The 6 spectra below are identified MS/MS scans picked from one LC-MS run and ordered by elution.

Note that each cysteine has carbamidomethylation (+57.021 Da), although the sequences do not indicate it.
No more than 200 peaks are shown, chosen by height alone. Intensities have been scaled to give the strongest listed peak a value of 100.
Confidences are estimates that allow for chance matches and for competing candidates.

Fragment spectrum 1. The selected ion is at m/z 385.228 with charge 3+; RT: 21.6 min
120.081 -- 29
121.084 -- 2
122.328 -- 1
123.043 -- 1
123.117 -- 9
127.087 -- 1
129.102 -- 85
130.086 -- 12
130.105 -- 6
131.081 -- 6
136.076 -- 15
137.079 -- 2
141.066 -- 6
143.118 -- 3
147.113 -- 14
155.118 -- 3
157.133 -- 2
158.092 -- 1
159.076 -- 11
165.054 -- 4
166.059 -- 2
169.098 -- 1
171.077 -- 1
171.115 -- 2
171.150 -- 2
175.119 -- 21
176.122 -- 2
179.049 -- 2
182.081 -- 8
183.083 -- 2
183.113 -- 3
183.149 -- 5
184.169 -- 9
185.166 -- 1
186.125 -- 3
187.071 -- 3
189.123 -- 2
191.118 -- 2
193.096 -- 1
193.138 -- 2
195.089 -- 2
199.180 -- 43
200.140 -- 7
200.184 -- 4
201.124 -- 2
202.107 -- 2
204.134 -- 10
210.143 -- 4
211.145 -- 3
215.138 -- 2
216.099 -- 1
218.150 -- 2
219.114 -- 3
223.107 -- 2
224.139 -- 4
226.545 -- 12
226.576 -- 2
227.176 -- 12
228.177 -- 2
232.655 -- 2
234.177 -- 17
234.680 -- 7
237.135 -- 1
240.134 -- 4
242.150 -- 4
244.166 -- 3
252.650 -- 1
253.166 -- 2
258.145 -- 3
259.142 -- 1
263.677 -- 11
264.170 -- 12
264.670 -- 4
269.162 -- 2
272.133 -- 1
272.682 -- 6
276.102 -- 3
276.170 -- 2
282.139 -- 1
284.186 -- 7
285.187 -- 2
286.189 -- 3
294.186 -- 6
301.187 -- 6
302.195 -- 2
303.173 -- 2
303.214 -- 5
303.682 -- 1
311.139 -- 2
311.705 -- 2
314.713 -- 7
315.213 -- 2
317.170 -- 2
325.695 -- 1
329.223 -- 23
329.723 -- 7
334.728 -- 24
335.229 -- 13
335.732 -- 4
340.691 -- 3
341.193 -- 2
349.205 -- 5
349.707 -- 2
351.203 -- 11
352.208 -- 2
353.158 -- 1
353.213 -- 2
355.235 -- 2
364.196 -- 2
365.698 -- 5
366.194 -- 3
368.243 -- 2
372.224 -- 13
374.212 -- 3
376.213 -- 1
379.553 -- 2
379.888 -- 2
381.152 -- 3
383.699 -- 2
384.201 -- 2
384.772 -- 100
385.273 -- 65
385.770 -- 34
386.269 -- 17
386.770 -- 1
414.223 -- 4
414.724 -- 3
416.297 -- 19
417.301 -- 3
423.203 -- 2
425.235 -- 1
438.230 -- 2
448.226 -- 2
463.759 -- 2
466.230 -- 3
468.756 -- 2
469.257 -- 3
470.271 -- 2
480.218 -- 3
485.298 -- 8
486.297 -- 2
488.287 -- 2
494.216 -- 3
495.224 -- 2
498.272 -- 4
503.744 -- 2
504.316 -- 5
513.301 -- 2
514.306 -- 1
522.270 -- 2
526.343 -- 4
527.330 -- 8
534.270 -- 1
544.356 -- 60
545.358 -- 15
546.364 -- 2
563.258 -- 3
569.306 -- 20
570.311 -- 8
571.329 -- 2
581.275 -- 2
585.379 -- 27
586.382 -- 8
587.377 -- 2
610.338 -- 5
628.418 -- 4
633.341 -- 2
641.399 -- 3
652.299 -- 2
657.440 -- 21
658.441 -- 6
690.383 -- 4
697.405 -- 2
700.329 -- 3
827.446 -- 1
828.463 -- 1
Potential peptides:
1. KVVHGEPLFK - 0.90
Elemental formula: C55H88N14O13
Measured neutral mass: 1152.662 Da
Order not fixed by the main ion series: G5-E6
Peaks accounted for:
y1: 147.113
y2: 294.186
y3²⁺: 204.134
y4: 504.316
y6: 690.383
y7: 827.446
y7²⁺: 414.223
y8²⁺: 463.759
y9²⁺: 513.301
b4²⁺: 232.655
b7²⁺: 374.212
y1-H2O: 129.102
y1-NH3: 130.086
y2-H2O: 276.170
b3-H2O²⁺: 155.118
b4-NH3²⁺: 224.139
b5-NH3²⁺: 252.650
b6-NH3: 633.341
b6-NH3²⁺: 317.170
b7-NH3²⁺: 365.698
precursor-NH3³⁺: 379.553
immonium F: 120.081
immonium F 13C: 121.084
y1-H2O 13C: 130.105
precursor-NH3³⁺ 13C: 379.888
y7²⁺ 13C: 414.724

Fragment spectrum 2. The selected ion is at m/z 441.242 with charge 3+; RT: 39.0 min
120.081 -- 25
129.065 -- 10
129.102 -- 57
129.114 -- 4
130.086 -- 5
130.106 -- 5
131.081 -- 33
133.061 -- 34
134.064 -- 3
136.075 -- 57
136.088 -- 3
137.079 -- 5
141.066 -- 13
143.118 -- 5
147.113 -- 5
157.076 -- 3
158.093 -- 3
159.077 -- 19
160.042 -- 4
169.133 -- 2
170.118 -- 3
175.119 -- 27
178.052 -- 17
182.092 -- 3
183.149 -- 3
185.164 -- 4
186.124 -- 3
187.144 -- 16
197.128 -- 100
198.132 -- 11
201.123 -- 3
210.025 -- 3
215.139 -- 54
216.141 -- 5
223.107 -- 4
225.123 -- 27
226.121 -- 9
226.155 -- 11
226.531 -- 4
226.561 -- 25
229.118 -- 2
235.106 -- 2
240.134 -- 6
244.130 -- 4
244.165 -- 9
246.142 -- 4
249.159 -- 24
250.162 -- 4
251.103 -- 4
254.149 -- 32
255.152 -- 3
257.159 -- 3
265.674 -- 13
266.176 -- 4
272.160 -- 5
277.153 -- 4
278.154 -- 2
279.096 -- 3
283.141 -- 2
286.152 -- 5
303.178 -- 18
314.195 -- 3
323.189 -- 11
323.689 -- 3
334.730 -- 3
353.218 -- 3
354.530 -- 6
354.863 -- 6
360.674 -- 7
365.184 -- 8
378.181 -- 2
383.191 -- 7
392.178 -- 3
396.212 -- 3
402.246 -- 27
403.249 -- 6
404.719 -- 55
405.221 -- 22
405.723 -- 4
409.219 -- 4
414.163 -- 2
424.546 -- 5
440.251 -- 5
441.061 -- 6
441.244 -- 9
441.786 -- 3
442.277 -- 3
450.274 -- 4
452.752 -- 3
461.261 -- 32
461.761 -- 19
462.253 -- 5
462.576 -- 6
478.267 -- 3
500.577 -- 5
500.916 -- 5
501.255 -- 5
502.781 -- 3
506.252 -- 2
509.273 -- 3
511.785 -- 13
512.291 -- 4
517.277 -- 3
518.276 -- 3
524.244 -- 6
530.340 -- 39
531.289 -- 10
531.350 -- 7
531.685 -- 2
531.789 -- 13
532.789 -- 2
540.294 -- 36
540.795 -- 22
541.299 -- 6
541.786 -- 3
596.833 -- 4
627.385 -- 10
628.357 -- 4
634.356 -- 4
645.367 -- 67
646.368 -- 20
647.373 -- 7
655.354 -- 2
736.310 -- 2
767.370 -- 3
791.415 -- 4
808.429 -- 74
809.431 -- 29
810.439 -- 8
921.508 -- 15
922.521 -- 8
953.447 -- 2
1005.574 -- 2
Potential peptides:
1. ELGTLYDKVQR - 0.99
Elemental formula: C58H96N16O19
Measured neutral mass: 1320.704 Da
Order not fixed by the main ion series: none
Peaks accounted for:
y1: 175.119
y2: 303.178
y3: 402.246
y4: 530.340
y4²⁺: 265.674
y5: 645.367
y5²⁺: 323.189
y6: 808.429
y6²⁺: 404.719
y7: 921.508
y7²⁺: 461.261
y8²⁺: 511.785
y9²⁺: 540.294
y10²⁺: 596.833
y1-NH3: 158.093
y2-NH3: 286.152
y4-NH3²⁺: 257.159
y7-NH3²⁺: 452.752
y8-H2O²⁺: 502.781
y9-H2O²⁺: 531.289
b2-H2O: 225.123
b4-H2O: 383.191
a2: 215.139
a3: 272.160
precursor³⁺: 441.244
internal GT-CO: 131.081
internal GT-H2O: 141.066
internal GT: 159.077
internal DK: 244.130
internal LY-CO: 249.159
internal YD-CO: 251.103
internal LY: 277.153
internal YD: 279.096
internal LYD: 392.178
immonium R: 129.114
immonium Y: 136.075
immonium Y 13C: 137.079
a2 13C: 216.141
internal LY-CO 13C: 250.162
y4²⁺ 13C: 266.176
y5²⁺ 13C: 323.689
y3 13C: 403.249
y6²⁺ 13C: 405.221
y6²⁺ 13C2: 405.723
y7²⁺ 13C: 461.761
y8²⁺ 13C: 512.291
y9-H2O²⁺ 13C: 531.789
y9²⁺ 13C: 540.795
y9²⁺ 13C2: 541.299
y5 13C: 646.368
y5 13C2: 647.373
y6 13C: 809.431
y6 13C2: 810.439

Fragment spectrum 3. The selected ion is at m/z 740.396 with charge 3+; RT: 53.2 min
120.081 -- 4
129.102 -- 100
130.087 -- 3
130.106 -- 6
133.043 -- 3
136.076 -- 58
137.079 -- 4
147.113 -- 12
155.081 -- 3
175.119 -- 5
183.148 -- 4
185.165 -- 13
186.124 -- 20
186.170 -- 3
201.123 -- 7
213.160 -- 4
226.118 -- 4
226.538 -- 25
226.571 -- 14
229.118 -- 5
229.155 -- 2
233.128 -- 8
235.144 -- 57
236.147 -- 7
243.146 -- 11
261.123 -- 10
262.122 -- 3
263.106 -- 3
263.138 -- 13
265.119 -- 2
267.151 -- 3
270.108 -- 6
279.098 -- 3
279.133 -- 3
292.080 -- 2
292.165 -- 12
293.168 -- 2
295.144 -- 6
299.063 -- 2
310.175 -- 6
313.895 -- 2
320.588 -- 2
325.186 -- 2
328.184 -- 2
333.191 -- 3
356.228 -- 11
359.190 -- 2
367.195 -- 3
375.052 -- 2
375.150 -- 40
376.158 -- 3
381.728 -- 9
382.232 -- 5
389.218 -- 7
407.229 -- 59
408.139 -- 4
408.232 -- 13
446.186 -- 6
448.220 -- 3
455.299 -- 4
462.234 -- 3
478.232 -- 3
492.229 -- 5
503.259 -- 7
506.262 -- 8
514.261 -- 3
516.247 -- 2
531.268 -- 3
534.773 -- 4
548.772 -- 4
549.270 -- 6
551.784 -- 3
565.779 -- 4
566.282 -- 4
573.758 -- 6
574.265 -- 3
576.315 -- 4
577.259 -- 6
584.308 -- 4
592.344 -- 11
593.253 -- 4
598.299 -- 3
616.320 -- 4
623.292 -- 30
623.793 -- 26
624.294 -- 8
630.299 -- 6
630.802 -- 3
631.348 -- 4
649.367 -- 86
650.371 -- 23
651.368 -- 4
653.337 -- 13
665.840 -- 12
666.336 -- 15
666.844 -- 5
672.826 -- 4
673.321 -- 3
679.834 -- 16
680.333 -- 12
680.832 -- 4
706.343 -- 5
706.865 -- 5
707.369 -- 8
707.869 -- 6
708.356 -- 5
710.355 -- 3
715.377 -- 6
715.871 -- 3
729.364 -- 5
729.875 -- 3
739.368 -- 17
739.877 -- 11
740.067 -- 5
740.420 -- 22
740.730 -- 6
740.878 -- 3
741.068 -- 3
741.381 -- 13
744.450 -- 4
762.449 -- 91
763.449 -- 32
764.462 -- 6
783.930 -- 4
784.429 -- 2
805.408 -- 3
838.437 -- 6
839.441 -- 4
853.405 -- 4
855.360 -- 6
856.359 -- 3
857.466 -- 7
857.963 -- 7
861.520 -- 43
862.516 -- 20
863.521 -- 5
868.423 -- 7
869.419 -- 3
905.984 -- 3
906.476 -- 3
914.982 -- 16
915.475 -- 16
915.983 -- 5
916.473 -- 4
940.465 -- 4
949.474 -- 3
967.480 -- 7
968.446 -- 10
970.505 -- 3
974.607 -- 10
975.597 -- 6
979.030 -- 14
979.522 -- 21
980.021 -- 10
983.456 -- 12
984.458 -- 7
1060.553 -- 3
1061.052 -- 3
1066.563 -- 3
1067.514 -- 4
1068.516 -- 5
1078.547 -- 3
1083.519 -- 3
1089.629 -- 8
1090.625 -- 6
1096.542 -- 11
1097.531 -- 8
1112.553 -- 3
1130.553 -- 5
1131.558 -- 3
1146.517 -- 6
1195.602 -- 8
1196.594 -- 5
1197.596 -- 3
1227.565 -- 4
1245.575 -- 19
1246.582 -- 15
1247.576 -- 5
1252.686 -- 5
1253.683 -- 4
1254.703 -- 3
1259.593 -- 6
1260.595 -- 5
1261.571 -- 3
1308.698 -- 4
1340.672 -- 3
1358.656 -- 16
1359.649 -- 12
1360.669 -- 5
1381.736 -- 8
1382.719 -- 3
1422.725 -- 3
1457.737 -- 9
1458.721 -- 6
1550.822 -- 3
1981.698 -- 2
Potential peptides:
1. VYKDFGKEYDIVIGGKPYK - 0.99
Elemental formula: C106H159N23O29
Measured neutral mass: 2218.166 Da
Order not fixed by the main ion series: G15-K16
Peaks accounted for:
y1: 147.113
y2: 310.175
y3: 407.229
y5: 592.344
y6: 649.367
y6²⁺: 325.186
y7: 762.449
y7²⁺: 381.728
y8: 861.520
y9: 974.607
y10: 1089.629
y11: 1252.686
y12: 1381.736
y14²⁺: 783.930
y15²⁺: 857.466
y16²⁺: 914.982
y17²⁺: 979.030
y18²⁺: 1060.553
y18³⁺: 707.369
b2: 263.138
b4: 506.262
b5: 653.337
b6: 710.355
b7: 838.437
b8: 967.480
b9: 1130.553
b9²⁺: 565.779
b10: 1245.575
b10²⁺: 623.292
b11: 1358.656
b11²⁺: 679.834
b12: 1457.737
b12²⁺: 729.364
y1-H2O: 129.102
y1-NH3: 130.087
y2-H2O: 292.165
y3-H2O: 389.218
y17-NH3²⁺: 970.505
b8-H2O: 949.474
b9-H2O: 1112.553
b10-H2O: 1227.565
b14-H2O²⁺: 805.408
a2: 235.144
internal IV-CO: 185.165
internal GK: 186.124
internal DI-CO: 201.123
internal IV: 213.160
internal DI: 229.118
internal PY-CO: 233.128
internal GGK: 243.146
internal PY: 261.123
internal YD: 279.098
internal DIV: 328.184
internal FGK: 333.191
internal IGGK: 356.228
internal EYD: 408.139
internal KDFG: 448.220
internal FGKE: 462.234
internal GKEY: 478.232
immonium F: 120.081
immonium Y: 136.076
y1-H2O 13C: 130.106
immonium Y 13C: 137.079
internal IV-CO 13C: 186.170
a2 13C: 236.147
y2-H2O 13C: 293.168
y7²⁺ 13C: 382.232
y3 13C: 408.232
b9²⁺ 13C: 566.282
b10²⁺ 13C: 623.793
b10²⁺ 13C2: 624.294
y6 13C: 650.371
b11²⁺ 13C: 680.333
b11²⁺ 13C2: 680.832
y7 13C: 763.449
y14²⁺ 13C: 784.429
b7 13C: 839.441
y15²⁺ 13C: 857.963
y8 13C: 862.516
y8 13C2: 863.521
y18²⁺ 13C: 1061.052
y10 13C: 1090.625
b9 13C: 1131.558
b10 13C: 1246.582
b10 13C2: 1247.576
y11 13C: 1253.683
b11 13C: 1359.649

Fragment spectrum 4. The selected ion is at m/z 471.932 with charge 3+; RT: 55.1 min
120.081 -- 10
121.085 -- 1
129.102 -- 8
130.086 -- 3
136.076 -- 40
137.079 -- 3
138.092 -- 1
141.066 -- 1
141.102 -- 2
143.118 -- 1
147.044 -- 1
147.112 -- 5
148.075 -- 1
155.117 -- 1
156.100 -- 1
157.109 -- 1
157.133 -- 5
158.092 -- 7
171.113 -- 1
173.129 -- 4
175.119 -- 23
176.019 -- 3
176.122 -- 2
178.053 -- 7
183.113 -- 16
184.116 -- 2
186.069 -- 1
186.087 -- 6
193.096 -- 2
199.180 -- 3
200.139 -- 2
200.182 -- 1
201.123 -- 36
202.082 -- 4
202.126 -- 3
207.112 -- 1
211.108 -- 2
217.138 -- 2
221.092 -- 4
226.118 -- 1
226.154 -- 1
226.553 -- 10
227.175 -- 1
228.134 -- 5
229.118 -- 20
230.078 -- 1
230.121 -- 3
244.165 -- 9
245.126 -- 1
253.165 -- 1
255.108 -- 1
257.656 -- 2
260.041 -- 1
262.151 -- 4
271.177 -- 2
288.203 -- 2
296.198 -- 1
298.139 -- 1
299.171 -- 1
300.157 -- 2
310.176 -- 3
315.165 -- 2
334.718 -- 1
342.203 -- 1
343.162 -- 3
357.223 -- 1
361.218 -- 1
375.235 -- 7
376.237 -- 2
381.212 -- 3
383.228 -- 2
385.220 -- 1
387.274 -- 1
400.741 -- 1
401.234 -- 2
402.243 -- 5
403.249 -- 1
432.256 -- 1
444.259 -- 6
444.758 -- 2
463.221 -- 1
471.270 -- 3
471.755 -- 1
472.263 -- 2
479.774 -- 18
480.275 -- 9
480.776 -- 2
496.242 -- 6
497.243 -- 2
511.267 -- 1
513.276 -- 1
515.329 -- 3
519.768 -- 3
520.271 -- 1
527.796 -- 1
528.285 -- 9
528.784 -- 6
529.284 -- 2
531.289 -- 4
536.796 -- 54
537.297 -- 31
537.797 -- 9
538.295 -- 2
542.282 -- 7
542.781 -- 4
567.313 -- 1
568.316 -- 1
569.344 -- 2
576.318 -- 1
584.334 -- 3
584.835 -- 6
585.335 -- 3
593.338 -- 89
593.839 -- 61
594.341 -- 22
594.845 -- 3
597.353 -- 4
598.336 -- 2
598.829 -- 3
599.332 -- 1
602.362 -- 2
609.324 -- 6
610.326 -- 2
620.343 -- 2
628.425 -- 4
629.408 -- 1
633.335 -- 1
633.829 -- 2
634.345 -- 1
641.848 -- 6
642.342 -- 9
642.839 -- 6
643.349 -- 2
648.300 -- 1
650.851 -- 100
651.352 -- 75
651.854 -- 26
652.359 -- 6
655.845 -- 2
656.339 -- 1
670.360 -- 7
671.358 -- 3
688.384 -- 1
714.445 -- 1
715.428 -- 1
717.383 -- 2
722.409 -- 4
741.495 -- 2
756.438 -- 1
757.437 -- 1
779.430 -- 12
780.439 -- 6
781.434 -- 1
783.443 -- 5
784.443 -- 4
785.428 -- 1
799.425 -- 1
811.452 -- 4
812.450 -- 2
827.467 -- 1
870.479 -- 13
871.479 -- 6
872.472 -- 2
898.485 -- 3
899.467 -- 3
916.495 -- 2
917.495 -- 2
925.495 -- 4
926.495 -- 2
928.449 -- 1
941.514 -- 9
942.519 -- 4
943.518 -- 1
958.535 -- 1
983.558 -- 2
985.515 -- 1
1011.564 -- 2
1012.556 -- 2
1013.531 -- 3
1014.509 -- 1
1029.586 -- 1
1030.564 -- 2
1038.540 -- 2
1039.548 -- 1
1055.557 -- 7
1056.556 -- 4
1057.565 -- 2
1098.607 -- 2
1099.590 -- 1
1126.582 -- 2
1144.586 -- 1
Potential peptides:
1. LDINASIRENLR - 0.99
Elemental formula: C59H104N20O20
Measured neutral mass: 1412.774 Da
Order not fixed by the main ion series: I7-R8
Peaks accounted for:
y1: 175.119
y2: 288.203
y3: 402.243
y4: 531.289
y6²⁺: 400.741
y7²⁺: 444.259
y8: 958.535
y8²⁺: 479.774
y9²⁺: 536.796
y10²⁺: 593.338
y11²⁺: 650.851
b2: 229.118
b3: 342.203
b10: 1126.582
b11²⁺: 620.343
y1-H2O: 157.109
y1-NH3: 158.092
y2-NH3: 271.177
y3-NH3: 385.220
y4-H2O: 513.276
y5-NH3: 670.360
y6-NH3: 783.443
y7-NH3: 870.479
y8-NH3: 941.514
y9-NH3: 1055.557
y9-H2O²⁺: 527.796
y9-NH3²⁺: 528.285
y10-H2O²⁺: 584.334
y11-H2O²⁺: 641.848
y11-NH3²⁺: 642.342
b2-H2O: 211.108
a2: 201.123
internal NA: 186.087
internal IN-CO: 200.139
internal IN: 228.134
internal INA: 299.171
internal DIN: 343.162
internal SIR: 357.223
y1 13C: 176.122
a2 13C: 202.126
b2 13C: 230.121
y3 13C: 403.249
y7²⁺ 13C: 444.758
y8²⁺ 13C: 480.275
y8²⁺ 13C2: 480.776
y9-NH3²⁺ 13C: 528.784
y9-NH3²⁺ 13C2: 529.284
y9²⁺ 13C: 537.297
y9²⁺ 13C2: 537.797
y9²⁺ 13C3: 538.295
y10²⁺ 13C: 593.839
y10²⁺ 13C2: 594.341
y10²⁺ 13C3: 594.845
y11-NH3²⁺ 13C: 642.839
y11²⁺ 13C: 651.352
y11²⁺ 13C2: 651.854
y11²⁺ 13C3: 652.359
y5-NH3 13C: 671.358
y6-NH3 13C: 784.443
y7-NH3 13C: 871.479
y8-NH3 13C: 942.519
y8-NH3 13C2: 943.518
y9-NH3 13C: 1056.556
y9-NH3 13C2: 1057.565
Apparently also in the isolation window: SNLIQIVR (2+, m/z 471.79): b2 202.082, b3 315.165, y3 387.274, y4 515.329, y6 741.495

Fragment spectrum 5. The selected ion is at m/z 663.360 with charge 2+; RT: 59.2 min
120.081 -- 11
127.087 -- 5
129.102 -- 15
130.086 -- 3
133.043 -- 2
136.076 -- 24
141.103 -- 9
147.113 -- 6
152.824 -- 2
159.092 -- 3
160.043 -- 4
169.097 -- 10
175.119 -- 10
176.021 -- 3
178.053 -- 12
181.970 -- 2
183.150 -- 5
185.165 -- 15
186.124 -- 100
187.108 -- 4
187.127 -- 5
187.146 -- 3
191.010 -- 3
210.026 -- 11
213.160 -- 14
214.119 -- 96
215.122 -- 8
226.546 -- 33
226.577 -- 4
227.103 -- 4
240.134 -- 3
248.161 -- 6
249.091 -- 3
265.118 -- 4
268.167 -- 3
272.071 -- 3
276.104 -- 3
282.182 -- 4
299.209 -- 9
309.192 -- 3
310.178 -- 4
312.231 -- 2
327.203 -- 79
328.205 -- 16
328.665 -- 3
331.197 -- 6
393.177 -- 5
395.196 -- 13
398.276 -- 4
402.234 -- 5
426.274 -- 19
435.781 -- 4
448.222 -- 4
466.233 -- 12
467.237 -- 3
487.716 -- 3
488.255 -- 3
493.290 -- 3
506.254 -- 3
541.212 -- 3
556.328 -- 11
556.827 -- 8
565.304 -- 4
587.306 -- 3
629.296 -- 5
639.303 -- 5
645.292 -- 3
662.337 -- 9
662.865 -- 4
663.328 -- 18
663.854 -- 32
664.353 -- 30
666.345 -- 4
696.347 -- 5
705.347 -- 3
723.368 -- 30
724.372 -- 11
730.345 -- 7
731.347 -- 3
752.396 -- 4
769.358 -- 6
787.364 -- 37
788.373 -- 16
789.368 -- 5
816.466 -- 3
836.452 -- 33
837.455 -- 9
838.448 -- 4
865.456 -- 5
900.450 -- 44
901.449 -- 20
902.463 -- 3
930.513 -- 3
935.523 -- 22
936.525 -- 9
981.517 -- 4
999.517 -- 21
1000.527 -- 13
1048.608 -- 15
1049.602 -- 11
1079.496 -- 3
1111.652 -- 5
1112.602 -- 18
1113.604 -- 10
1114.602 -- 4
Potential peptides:
1. NVLVIGTYAM[+15.9949]TK - 0.99
Elemental formula: C59H100N14O18S
Measured neutral mass: 1324.705 Da
Order not fixed by the main ion series: N1-V2
Peaks accounted for:
y1: 147.113
y2: 248.161
y3: 395.196
y4: 466.233
y5: 629.296
y6: 730.345
y7: 787.364
y8: 900.450
y9: 999.517
y10: 1112.602
b2: 214.119
b3: 327.203
b4: 426.274
y1-H2O: 129.102
y1-NH3: 130.086
y3-CH4SO: 331.197
y4-CH4SO: 402.234
y4-H2O: 448.222
y6-CH4SO: 666.345
y7-CH4SO: 723.368
y7-H2O: 769.358
y8-CH4SO: 836.452
y9-CH4SO: 935.523
y10-CH4SO: 1048.608
b3-H2O: 309.192
b3-NH3: 310.178
a2: 186.124
a3: 299.209
a4: 398.276
internal VL-CO: 185.165
internal VL: 213.160
internal M[+15.9949]T: 249.091
internal TY: 265.118
internal VLV: 312.231
internal GTYA: 393.177
immonium Y: 136.076
a2 13C: 187.127
b2 13C: 215.122
b3 13C: 328.205
y4 13C: 467.237
y7-CH4SO 13C: 724.372
y6 13C: 731.347
y7 13C: 788.373
y8-CH4SO 13C: 837.455
y8 13C: 901.449
y9-CH4SO 13C: 936.525
y9 13C: 1000.527
y10-CH4SO 13C: 1049.602
y10 13C: 1113.604
y10 13C2: 1114.602

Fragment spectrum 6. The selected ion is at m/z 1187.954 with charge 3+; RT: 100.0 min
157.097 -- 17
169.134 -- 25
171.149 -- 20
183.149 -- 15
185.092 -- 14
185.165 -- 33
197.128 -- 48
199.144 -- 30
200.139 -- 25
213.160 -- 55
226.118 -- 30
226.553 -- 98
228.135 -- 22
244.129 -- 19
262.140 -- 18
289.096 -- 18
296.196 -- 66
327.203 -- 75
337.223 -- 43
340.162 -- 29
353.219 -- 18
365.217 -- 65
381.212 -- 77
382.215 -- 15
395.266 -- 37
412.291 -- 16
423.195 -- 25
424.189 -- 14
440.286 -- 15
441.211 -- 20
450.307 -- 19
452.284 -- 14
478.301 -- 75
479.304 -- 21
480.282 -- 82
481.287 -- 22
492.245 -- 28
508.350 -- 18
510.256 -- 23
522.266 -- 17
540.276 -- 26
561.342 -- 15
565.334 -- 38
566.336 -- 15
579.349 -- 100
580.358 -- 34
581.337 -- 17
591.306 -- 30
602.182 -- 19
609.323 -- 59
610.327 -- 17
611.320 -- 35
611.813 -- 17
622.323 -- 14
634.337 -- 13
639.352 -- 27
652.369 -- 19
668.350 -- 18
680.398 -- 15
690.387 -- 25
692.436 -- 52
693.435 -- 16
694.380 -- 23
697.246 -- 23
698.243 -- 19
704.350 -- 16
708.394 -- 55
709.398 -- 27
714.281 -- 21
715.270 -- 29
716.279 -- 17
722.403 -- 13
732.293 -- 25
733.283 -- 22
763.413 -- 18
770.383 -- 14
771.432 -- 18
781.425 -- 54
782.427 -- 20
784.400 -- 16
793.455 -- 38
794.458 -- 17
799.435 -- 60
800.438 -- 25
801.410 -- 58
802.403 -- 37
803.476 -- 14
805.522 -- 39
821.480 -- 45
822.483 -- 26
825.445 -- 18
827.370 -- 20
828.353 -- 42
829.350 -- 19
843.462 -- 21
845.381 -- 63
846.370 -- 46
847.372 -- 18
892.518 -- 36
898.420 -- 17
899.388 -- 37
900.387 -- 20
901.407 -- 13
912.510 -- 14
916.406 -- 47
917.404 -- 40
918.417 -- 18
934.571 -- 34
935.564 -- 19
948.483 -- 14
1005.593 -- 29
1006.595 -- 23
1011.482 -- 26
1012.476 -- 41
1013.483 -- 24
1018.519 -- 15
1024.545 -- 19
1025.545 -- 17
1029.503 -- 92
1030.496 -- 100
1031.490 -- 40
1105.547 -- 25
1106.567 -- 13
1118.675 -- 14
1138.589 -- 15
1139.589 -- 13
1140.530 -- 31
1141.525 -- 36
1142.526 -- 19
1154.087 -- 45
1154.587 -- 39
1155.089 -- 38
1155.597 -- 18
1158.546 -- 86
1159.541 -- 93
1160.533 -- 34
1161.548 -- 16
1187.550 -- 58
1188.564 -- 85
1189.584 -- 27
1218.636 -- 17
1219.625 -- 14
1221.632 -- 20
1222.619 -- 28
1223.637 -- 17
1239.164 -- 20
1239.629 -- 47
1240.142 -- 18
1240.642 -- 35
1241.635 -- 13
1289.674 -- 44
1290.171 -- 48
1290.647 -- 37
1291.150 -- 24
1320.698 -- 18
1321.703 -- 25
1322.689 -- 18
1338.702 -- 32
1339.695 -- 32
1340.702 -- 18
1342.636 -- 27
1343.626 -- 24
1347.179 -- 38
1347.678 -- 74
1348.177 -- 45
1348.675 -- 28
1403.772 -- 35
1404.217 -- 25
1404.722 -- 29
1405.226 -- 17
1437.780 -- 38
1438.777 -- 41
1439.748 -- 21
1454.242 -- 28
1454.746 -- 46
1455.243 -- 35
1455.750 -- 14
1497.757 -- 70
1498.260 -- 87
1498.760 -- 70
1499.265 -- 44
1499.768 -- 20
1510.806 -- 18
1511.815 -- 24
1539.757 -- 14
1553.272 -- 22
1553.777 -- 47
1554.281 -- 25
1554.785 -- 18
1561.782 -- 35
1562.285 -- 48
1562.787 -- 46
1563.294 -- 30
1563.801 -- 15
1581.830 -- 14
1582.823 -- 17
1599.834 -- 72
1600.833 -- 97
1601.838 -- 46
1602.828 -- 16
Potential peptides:
1. VLNIQSTIDTGLPAIRDMLYELSSNLASLEER - 0.90
Elemental formula: C154H257N41O53S
Measured neutral mass: 3560.840 Da
Order not fixed by the main ion series: V1-L2, T7-I8, T10-L12, P13-Y20, S24-L26, A27-R32
Peaks accounted for:
y6: 704.350
y9: 1018.519
y10: 1105.547
y11: 1218.636
y12: 1347.678
y20²⁺: 1154.087
y23²⁺: 1289.674
y24²⁺: 1347.179
y26²⁺: 1454.242
y27²⁺: 1497.757
y28²⁺: 1561.782
b2: 213.160
b3: 327.203
b4: 440.286
y7-H2O: 799.435
y28-NH3²⁺: 1553.272
a2: 185.165
a4: 412.291
y7-H2O 13C: 800.438
y20²⁺ 13C: 1154.587
y20²⁺ 13C2: 1155.089
y20²⁺ 13C3: 1155.597
y23²⁺ 13C: 1290.171
y12 13C: 1348.675
y26²⁺ 13C: 1454.746
y26²⁺ 13C2: 1455.243
y26²⁺ 13C3: 1455.750
y27²⁺ 13C: 1498.260
y27²⁺ 13C2: 1498.760
y27²⁺ 13C3: 1499.265
y28-NH3²⁺ 13C: 1553.777
y28-NH3²⁺ 13C2: 1554.281
y28-NH3²⁺ 13C3: 1554.785
y28²⁺ 13C: 1562.285
y28²⁺ 13C2: 1562.787
y28²⁺ 13C3: 1563.294

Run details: This sample is of Fervidobacterium pennivorans DSM 9078 origin. Proteins were cut into peptides with trypsin. Acquired on Orbitrap Exploris 480.